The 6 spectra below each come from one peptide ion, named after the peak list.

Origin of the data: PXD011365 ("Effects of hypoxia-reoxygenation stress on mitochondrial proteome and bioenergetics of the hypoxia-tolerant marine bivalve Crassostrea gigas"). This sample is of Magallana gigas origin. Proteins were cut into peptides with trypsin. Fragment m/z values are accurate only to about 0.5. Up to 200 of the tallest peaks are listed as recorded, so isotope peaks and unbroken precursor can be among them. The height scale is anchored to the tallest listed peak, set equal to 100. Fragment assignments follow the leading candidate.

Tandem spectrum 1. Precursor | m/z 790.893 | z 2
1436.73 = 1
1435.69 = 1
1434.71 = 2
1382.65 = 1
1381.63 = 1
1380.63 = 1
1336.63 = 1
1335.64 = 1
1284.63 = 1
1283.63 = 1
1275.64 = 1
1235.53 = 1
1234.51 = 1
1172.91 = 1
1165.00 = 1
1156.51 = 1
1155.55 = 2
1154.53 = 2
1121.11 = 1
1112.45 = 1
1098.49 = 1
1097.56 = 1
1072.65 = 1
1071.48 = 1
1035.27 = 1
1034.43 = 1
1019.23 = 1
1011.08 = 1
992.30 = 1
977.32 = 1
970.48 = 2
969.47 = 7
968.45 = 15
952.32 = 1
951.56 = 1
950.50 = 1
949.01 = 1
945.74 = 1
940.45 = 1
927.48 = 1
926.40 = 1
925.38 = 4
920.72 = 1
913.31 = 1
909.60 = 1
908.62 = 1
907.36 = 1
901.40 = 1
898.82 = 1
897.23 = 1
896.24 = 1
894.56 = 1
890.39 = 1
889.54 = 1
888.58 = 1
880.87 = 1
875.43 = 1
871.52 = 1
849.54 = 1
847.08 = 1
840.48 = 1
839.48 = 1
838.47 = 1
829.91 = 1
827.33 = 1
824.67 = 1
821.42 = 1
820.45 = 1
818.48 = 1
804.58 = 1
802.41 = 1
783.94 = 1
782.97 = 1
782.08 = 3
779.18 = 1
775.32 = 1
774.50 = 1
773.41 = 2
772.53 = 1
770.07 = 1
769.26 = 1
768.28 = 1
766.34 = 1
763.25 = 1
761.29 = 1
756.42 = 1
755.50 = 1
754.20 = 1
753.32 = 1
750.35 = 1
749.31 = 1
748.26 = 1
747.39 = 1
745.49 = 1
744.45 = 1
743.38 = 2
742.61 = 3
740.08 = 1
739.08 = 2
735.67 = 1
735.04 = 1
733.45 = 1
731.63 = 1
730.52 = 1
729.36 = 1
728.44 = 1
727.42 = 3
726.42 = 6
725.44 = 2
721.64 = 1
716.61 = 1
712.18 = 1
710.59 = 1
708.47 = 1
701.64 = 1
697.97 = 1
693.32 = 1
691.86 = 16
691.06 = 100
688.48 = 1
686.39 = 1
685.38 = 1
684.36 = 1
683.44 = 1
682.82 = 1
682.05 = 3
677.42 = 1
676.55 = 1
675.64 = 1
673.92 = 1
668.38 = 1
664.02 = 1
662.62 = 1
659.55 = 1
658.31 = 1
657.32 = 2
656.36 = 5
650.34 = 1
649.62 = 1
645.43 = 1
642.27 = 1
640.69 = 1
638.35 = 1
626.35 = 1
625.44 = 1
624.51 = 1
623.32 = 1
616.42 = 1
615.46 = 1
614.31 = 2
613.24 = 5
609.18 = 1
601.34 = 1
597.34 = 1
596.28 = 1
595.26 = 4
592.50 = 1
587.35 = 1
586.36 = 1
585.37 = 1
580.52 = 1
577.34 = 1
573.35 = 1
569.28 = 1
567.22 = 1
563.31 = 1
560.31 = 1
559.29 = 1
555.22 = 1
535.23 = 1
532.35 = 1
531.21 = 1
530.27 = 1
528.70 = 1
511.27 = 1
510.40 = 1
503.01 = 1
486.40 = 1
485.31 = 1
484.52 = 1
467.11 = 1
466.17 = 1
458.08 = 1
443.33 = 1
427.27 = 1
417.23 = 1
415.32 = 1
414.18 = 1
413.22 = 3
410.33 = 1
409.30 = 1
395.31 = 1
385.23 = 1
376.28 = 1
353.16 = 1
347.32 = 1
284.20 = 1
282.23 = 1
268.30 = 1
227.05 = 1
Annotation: 656.36 is y6, 968.45 is y9, 691.06 is y13 2+, 613.24 is b6, 925.38 is b9, 725.44 is y7-H2O, 726.42 is y7-NH3, 595.26 is b6-H2O, 782.08 is p-H2O 2+, 596.28 is b6-H2O isotope, 614.31 is b6 isotope, 657.32 is y6 isotope, 727.42 is y7-NH3 isotope, 926.40 is b9 isotope, 969.47 is y9 isotope
Assignment: SLPEGEPQSPPDTVK
Probability: 90%
Competing matches: none in contention
PTMs: none; Monoisotopic mass: 1579.7730 Da

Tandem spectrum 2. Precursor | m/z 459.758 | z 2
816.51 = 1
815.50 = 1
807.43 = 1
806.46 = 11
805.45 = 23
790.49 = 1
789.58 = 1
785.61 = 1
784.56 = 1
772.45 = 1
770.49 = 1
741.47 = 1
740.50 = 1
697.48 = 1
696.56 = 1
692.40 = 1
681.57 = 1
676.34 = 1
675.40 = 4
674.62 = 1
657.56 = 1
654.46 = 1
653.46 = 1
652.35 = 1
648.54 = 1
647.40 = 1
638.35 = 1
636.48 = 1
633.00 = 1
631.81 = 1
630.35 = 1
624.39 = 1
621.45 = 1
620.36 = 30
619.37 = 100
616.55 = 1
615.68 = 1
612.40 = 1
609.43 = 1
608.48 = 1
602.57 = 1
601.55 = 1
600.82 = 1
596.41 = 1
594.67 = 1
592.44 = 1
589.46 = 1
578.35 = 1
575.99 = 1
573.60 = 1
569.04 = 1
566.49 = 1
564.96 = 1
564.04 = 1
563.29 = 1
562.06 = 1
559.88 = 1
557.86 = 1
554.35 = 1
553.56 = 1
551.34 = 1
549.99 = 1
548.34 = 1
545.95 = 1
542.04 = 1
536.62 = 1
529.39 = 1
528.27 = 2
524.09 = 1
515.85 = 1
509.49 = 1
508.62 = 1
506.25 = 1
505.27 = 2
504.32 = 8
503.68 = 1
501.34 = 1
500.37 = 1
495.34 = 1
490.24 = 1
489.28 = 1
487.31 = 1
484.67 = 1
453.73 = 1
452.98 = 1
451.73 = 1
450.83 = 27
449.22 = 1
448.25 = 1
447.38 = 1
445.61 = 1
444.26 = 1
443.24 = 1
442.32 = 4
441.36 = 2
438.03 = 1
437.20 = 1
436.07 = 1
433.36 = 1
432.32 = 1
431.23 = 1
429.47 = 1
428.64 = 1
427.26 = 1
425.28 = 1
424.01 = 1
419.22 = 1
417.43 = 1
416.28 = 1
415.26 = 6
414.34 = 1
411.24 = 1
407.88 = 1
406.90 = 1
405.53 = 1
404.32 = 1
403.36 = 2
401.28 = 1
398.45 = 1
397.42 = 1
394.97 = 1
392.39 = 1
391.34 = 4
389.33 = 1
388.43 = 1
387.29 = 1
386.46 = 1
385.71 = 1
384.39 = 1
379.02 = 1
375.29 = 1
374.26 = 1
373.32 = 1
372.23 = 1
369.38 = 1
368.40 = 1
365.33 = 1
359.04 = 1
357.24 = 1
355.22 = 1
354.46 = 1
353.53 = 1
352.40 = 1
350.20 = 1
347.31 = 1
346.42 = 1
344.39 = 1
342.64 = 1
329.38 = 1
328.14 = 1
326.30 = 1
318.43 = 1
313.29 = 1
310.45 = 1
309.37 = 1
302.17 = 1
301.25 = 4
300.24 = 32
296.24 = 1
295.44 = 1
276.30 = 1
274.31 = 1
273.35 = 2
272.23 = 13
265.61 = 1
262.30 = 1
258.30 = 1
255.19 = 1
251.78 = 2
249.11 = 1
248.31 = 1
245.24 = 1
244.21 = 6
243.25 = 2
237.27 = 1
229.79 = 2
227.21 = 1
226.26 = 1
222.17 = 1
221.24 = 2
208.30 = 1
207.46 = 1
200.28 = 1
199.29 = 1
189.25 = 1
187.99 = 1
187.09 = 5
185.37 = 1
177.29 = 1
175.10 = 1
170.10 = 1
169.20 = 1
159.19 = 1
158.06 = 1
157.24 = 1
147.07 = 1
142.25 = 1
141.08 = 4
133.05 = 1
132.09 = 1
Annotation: 244.21 is y2, 391.34 is y3, 504.32 is y4, 619.37 is y5, 805.45 is y6, 403.36 is y6 2+, 300.24 is b2, 415.26 is b3, 675.40 is b5, 272.23 is a2, 450.83 is p-H2O 2+, 392.39 is y3 isotope, 416.28 is b3 isotope, 505.27 is y4 isotope, 620.36 is y5 isotope, 676.34 is b5 isotope, 806.46 is y6 isotope
Assignment: IWDLFPK
Probability: 99%
Competing matches: none in contention
PTMs: none; Monoisotopic mass: 917.5011 Da

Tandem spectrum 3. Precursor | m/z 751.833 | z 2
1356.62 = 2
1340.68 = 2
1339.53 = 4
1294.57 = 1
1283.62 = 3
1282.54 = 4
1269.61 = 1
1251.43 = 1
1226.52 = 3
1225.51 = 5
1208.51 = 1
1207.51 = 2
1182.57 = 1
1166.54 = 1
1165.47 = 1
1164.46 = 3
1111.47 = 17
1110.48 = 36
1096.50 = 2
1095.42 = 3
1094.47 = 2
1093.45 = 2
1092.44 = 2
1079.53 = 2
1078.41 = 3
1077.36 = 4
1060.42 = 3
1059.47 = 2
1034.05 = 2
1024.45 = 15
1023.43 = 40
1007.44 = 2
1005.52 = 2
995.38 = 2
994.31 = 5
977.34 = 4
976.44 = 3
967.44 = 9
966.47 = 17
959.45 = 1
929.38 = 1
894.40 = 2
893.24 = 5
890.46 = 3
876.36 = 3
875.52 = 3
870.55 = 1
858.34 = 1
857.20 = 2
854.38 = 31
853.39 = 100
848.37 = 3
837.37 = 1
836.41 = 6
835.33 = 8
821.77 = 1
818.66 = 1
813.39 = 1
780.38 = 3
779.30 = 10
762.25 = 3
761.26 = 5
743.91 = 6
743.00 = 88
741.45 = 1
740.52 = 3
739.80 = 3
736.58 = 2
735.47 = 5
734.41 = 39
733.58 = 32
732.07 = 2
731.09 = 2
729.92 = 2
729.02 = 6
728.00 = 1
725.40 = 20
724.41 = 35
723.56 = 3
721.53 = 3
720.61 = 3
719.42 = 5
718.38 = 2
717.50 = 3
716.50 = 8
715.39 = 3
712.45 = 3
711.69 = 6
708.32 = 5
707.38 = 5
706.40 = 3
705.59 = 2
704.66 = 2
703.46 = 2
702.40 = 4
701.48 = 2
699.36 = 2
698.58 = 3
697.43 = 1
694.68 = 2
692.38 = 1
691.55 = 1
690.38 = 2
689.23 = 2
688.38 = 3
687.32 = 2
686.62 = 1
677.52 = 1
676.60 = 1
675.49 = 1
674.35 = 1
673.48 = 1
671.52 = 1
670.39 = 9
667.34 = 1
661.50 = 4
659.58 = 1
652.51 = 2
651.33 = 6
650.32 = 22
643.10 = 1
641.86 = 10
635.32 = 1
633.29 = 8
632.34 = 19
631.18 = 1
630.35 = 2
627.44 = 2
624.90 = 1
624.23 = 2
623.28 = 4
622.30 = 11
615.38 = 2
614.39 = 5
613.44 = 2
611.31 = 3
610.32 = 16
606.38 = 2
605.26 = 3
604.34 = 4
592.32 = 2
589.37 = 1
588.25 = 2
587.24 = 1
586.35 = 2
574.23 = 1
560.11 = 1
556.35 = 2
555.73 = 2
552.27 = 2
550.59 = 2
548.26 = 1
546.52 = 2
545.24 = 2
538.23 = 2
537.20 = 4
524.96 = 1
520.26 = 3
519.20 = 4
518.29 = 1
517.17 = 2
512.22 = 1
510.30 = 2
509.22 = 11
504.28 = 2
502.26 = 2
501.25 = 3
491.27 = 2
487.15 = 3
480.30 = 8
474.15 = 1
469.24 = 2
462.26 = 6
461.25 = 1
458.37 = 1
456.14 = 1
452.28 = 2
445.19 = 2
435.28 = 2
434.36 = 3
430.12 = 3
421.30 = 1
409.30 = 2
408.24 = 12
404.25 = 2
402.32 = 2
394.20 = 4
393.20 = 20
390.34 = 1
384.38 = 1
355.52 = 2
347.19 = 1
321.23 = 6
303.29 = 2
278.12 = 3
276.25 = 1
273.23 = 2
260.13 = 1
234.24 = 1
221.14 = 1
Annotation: 321.23 is y3, 408.24 is y4, 509.22 is y5, 610.32 is y6, 724.41 is y7, 853.39 is y8, 966.47 is y9, 1023.43 is y10, 1110.48 is y11, 1225.51 is y12, 1282.54 is y13, 641.86 is y13 2+, 670.39 is y14 2+, 278.12 is b3, 393.20 is b4, 480.30 is b5, 537.20 is b6, 650.32 is b7, 779.30 is b8, 994.31 is b10, 1095.42 is b11, 706.40 is y7-H2O, 835.33 is y8-H2O, 1005.52 is y10-H2O, 519.20 is b6-H2O, 632.34 is b7-H2O, 761.26 is b8-H2O, 876.36 is b9-NH3, 976.44 is b10-H2O, 977.34 is b10-NH3, 1077.36 is b11-H2O, 1164.46 is b12-H2O, 622.30 is a7, 743.00 is p-H2O 2+, 394.20 is b4 isotope, 409.30 is y4 isotope, 510.30 is y5 isotope, 611.31 is y6 isotope, 633.29 is b7-H2O isotope, 651.33 is b7 isotope, 725.40 is y7 isotope, 762.25 is b8-H2O isotope, 780.38 is b8 isotope, 854.38 is y8 isotope, 967.44 is y9 isotope, 995.38 is b10 isotope, 1024.45 is y10 isotope, 1096.50 is b11 isotope, 1111.47 is y11 isotope, 1226.52 is y12 isotope, 1283.62 is y13 isotope
Assignment: YGGDSGIENTTSSSK
Probability: 99%
Competing matches: none in contention
PTMs: none; Monoisotopic mass: 1501.6532 Da; Species: Magallana gigas

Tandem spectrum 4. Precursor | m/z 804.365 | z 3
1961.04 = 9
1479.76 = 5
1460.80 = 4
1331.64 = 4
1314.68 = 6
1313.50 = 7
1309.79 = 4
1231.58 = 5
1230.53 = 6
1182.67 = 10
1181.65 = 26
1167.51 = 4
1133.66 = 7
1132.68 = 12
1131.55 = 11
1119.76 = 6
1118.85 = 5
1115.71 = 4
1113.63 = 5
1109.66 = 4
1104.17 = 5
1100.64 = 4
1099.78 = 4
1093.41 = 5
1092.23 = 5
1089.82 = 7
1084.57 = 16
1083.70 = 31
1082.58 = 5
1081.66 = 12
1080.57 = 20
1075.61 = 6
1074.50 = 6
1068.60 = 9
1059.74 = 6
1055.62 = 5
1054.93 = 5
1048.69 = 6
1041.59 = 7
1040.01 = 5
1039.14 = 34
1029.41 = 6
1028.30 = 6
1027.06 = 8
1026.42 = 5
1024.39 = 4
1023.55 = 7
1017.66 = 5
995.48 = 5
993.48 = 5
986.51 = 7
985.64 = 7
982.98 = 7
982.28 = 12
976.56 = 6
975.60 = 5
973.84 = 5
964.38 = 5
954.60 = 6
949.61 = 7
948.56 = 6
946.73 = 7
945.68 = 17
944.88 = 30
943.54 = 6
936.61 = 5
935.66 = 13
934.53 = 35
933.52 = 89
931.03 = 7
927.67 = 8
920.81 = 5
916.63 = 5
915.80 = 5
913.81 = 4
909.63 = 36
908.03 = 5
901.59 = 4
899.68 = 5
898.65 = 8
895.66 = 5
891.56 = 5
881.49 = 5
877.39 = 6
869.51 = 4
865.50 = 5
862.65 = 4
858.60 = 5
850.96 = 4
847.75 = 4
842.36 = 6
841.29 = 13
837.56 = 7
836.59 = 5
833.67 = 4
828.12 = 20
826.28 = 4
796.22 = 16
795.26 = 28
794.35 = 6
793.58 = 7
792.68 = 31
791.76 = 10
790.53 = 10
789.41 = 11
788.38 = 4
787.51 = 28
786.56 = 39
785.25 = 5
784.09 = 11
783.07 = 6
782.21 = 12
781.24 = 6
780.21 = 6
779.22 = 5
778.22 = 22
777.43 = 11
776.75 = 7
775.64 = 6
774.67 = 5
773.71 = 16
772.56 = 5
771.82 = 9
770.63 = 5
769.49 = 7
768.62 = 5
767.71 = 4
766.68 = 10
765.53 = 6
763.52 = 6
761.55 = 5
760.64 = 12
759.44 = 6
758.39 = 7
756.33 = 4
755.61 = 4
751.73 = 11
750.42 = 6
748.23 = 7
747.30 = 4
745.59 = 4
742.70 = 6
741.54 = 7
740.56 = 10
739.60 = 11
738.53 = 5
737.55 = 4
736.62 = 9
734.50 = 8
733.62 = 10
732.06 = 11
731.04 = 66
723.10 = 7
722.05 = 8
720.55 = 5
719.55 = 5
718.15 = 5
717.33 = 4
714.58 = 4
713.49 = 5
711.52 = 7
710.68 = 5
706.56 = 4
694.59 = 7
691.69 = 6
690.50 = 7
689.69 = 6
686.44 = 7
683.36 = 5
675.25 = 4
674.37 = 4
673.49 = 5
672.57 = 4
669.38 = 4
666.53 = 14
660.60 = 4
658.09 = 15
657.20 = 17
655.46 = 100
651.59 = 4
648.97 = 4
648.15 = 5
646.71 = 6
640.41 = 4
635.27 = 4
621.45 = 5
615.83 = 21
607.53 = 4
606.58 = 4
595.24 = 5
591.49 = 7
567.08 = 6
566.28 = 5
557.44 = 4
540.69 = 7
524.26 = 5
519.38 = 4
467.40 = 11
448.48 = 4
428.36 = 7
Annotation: 519.38 is y5, 765.53 is y7, 836.59 is y8, 933.52 is y9, 467.40 is y9 2+, 1080.57 is y10, 1181.65 is y11, 640.41 is b5, 826.28 is b7, 1074.50 is b9, 1131.55 is b10, 1230.53 is b11, 615.83 is b11 2+, 1331.64 is b12, 666.53 is b12 2+, 982.28 is b18 2+, 1039.14 is b19 2+, 731.04 is b13-H2O 2+, 934.53 is y9 isotope, 1081.66 is y10 isotope, 1182.67 is y11 isotope, 1231.58 is b11 isotope
Assignment: EM[Oxidation]FTDADTFGVTFPADMAITSK
Probability: 90%
Competing matches: none in contention
PTMs: oxidation on M2; Monoisotopic mass: 2410.0709 Da

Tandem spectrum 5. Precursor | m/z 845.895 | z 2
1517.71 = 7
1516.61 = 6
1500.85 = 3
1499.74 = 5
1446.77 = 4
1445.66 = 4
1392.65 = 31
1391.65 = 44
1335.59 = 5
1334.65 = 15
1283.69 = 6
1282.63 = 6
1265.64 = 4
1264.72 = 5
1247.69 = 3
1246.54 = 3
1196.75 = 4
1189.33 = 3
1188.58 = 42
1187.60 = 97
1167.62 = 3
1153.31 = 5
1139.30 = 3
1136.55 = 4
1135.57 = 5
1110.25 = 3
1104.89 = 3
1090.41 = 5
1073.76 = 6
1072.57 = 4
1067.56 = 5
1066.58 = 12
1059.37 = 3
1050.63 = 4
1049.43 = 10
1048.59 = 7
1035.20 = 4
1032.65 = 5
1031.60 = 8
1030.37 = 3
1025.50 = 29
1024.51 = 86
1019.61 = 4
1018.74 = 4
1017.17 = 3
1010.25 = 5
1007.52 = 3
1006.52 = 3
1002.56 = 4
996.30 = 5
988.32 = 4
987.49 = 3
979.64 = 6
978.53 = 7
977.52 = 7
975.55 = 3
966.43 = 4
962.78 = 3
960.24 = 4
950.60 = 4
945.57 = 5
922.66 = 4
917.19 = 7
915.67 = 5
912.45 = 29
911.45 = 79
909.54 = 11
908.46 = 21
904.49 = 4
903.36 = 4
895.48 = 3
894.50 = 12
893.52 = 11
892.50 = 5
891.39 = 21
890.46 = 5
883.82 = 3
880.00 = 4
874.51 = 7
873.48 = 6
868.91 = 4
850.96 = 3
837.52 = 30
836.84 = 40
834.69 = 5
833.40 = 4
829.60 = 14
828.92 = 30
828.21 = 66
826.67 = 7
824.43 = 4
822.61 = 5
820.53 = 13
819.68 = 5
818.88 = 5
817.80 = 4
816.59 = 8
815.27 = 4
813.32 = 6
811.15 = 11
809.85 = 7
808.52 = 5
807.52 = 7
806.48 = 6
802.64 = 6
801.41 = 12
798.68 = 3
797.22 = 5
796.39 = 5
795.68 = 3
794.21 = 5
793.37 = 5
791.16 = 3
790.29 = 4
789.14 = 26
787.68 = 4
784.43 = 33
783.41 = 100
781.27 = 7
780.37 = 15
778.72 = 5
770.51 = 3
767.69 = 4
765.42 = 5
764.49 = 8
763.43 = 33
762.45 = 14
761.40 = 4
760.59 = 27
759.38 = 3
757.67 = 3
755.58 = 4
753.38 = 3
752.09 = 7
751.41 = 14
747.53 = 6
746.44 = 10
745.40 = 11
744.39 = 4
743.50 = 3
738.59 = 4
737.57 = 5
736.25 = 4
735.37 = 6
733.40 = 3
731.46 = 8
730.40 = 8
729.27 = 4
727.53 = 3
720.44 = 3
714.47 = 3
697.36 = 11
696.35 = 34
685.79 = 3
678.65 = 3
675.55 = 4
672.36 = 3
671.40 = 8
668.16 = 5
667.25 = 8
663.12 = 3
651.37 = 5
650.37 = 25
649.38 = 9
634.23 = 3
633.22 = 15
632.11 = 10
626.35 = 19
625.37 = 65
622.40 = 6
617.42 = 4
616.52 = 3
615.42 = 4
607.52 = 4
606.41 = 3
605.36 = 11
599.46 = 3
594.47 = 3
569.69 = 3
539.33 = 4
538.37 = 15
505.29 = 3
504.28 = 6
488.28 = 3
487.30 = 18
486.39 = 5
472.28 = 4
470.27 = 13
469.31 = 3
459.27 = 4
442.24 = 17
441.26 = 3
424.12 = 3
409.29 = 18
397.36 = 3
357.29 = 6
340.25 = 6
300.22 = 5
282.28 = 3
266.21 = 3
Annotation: 409.29 is y3, 538.37 is y4, 625.37 is y5, 696.35 is y6, 783.41 is y7, 911.45 is y8, 1024.51 is y9, 1187.60 is y10, 1334.65 is y11, 1391.65 is y12, 760.59 is y13 2+, 789.14 is y14 2+, 300.22 is b3, 504.28 is b5, 667.25 is b6, 780.37 is b7, 908.46 is b8, 1066.58 is b10, 1282.63 is b12, 1445.66 is b13, 1516.61 is b14, 893.52 is y8-H2O, 894.50 is y8-NH3, 1006.52 is y9-H2O, 1007.52 is y9-NH3, 751.41 is y13-H2O 2+, 340.25 is b4-NH3, 487.30 is b5-NH3, 649.38 is b6-H2O, 650.37 is b6-NH3, 762.45 is b7-H2O, 890.46 is b8-H2O, 891.39 is b8-NH3, 977.52 is b9-H2O, 1049.43 is b10-NH3, 1135.57 is b11-H2O, 836.84 is p-H2O 2+, 488.28 is b5-NH3 isotope, 539.33 is y4 isotope, 626.35 is y5 isotope, 651.37 is b6-NH3 isotope, 697.36 is y6 isotope, 781.27 is b7 isotope, 784.43 is y7 isotope, 892.50 is b8-NH3 isotope, 895.48 is y8-NH3 isotope, 909.54 is b8 isotope, 912.45 is y8 isotope, 1025.50 is y9 isotope, 1050.63 is b10-NH3 isotope, 1067.56 is b10 isotope, 1188.58 is y10 isotope, 1335.59 is y11 isotope, 1392.65 is y12 isotope, 1446.77 is b13 isotope, 1517.71 is b14 isotope
Assignment: NGQGFYLQSASEYAR
Probability: 99%
Competing matches: none in contention
PTMs: none; Monoisotopic mass: 1689.7747 Da

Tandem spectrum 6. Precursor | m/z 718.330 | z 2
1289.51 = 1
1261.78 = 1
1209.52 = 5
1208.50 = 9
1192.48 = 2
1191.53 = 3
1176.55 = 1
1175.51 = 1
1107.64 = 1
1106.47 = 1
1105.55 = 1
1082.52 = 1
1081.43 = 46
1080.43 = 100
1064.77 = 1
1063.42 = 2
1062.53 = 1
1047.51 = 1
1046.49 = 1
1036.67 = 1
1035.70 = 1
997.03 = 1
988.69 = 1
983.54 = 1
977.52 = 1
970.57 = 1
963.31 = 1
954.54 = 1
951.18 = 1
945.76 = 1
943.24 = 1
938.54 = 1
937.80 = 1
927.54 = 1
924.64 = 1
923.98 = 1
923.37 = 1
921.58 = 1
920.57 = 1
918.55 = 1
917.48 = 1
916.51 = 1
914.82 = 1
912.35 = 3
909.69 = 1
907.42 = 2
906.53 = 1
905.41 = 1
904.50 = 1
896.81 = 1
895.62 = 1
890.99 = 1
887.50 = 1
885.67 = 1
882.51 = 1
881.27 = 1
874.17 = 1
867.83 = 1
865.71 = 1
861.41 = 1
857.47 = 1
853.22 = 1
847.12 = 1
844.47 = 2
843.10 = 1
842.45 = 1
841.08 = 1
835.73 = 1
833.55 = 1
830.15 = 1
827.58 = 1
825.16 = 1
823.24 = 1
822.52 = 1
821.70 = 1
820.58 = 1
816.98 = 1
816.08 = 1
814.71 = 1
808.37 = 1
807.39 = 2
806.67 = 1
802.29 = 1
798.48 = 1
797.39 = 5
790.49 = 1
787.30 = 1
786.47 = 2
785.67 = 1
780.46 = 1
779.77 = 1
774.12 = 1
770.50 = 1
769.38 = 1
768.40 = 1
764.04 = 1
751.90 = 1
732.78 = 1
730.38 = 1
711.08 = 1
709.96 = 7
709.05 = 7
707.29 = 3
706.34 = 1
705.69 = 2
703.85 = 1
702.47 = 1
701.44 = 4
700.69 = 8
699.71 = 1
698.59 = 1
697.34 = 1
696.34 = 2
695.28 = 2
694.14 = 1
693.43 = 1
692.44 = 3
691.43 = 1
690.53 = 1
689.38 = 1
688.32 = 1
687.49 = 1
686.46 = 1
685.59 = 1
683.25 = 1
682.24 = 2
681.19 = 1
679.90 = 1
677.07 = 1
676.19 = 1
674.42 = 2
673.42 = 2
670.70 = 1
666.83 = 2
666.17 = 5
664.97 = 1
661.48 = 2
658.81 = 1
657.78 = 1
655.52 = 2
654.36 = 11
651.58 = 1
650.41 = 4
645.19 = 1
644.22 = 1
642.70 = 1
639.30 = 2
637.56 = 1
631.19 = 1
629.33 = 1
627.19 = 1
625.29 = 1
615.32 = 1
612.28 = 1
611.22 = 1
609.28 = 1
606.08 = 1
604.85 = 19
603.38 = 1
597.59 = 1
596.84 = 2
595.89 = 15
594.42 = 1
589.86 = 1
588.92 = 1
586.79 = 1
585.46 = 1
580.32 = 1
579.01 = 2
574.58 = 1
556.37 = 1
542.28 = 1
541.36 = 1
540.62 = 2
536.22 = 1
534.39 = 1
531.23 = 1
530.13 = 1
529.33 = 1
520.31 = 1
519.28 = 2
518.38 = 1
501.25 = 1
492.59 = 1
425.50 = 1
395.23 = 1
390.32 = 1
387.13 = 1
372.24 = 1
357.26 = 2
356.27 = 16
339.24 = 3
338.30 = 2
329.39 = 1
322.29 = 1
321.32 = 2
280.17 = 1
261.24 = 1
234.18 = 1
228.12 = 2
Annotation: 519.28 is y4, 650.41 is y5, 797.39 is y6, 912.35 is y7, 1080.43 is y9, 1208.50 is y10, 604.85 is y10 2+, 661.48 is y11 2+, 228.12 is b2, 356.27 is b3, 1191.53 is y10-NH3, 595.89 is y10-H2O 2+, 339.24 is b3-NH3, 357.26 is b3 isotope, 520.31 is y4 isotope, 651.58 is y5 isotope, 798.48 is y6 isotope, 1081.43 is y9 isotope, 1192.48 is y10-NH3 isotope, 1209.52 is y10 isotope
Assignment: NLQPADFMEENK
Probability: 99%
Competing matches: none in contention
PTMs: none; Monoisotopic mass: 1434.6449 Da; Species: Magallana gigas